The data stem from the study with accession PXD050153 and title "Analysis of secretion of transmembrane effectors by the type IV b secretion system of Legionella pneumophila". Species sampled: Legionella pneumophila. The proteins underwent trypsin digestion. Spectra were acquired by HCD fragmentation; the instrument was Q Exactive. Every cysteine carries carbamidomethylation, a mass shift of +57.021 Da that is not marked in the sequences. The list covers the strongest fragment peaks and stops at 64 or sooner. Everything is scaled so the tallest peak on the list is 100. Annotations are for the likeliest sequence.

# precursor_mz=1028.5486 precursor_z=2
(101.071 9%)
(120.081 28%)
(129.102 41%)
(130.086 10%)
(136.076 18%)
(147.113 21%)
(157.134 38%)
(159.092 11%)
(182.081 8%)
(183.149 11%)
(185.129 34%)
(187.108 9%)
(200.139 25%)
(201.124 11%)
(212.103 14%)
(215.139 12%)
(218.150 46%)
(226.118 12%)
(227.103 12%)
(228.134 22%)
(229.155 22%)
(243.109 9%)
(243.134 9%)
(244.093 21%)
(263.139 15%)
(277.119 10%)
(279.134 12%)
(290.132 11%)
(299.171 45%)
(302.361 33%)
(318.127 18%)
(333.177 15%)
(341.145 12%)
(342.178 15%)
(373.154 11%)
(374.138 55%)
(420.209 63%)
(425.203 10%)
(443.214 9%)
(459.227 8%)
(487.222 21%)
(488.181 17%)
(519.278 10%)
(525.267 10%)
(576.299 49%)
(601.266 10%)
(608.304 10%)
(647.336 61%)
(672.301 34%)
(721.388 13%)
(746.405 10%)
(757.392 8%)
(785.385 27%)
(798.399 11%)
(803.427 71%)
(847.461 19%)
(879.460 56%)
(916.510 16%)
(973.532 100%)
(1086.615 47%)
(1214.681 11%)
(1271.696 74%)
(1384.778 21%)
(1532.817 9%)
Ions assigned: {"y_1": 147.11, "y_2": 218.15, "y_3": 333.18, "y_4": 420.21, "y_5": 519.28, "y_6": 576.30, "y_7": 647.34, "y_8": 746.41, "y_9": 803.43, "y_10": 916.51, "y_11": 973.53, "y_12": 1086.62, "y_13": 1214.68, "y_14": 1271.70, "y_15": 1384.78, "y_18²⁺": 879.46, "b_2": 185.13, "b_3": 299.17, "b_5": 525.27, "b_6": 672.30, "b_7": 785.39, "y_1-H2O": 129.10, "y_1-NH3": 130.09, "y_2-H2O": 200.14, "y_2-NH3": 201.12, "y_18-CH4SO²⁺": 847.46, "b_6-CH4SO": 608.30, "b_7-CH4SO": 721.39, "a_2": 157.13, "a_7": 757.39, "int. VS": 187.11, "int. NP": 212.10, "int. PQ[+0.9840]": 227.10, "int. IN": 228.13, "int. NPQ[+0.9840]": 341.15, "int. PQ[+0.9840]M[+15.9949]": 374.14, "int. PQ[+0.9840]M[+15.9949]I": 487.22, "int. NPQ[+0.9840]M[+15.9949]": 488.18, "immonium Q": 101.07}
Top candidate: AINPQ[+0.9840]M[+15.9949]IGQLGLGVAGVSDAK
Chance of being right: 0.90
PTMs: deamidation on Q5 and oxidation on M6 | Formula: C88H150N24O30S | Calculated mass: 2055.0670 Da | Mass error: +7.6 ppm | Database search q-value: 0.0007 | Measured neutral mass: 2055.083 Da